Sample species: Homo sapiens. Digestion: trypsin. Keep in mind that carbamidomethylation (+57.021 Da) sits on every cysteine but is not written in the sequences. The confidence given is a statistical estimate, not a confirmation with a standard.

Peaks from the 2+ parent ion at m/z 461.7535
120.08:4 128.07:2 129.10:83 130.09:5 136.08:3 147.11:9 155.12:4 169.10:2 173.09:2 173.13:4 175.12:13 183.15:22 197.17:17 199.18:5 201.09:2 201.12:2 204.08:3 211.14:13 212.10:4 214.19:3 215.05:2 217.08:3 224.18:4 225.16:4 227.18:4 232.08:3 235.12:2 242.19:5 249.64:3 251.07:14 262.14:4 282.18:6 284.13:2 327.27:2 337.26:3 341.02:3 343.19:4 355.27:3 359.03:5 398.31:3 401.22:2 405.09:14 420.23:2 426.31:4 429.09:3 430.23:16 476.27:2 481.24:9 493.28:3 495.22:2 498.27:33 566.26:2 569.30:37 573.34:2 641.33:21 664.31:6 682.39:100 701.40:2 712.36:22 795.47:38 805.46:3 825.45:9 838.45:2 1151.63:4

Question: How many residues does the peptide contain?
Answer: The peptide is 9 residues long.

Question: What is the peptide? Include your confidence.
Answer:
#1 PLAPNPADK (99%)

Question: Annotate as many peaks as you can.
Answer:
129.10: y1-18
130.09: y1-17
147.11: y1
183.15: a2
211.14: b2
262.14: y2
282.18: b3
284.13: int(PAD)
430.23: y4
493.28: b5
495.22: int(PNPAD)
641.33: y6
712.36: y7
825.45: y8

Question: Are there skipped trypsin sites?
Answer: None present.

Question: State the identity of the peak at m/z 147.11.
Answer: m/z 147.11 corresponds to y1, i.e. the last residue (K), charge 1+.

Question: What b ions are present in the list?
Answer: b2, b3 and b5.

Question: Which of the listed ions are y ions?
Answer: y1, y2, y4, y6, y7 and y8.